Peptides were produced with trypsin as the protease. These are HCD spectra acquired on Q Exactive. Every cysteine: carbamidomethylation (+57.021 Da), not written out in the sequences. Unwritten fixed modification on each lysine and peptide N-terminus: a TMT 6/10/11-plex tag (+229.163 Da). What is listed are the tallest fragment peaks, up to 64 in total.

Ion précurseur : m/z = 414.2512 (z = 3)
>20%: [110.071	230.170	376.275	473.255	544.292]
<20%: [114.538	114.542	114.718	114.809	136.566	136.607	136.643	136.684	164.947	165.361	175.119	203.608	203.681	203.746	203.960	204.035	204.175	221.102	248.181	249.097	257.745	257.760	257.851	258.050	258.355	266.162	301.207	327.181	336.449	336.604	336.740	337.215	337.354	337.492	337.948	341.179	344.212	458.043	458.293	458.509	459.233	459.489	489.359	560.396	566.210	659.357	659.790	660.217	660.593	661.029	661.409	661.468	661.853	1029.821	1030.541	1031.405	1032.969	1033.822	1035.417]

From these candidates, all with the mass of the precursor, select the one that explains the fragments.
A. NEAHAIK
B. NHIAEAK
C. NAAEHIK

The answer is NEAHAIK, option A.

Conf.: secure
Assigned peaks:
ion	m/z
imm. H	110.071
cleaved tag	230.170
b4++	341.179
b1+	344.212
y1+	376.275
b2+	473.255
y2+	489.359
b3+	544.292
y3+	560.396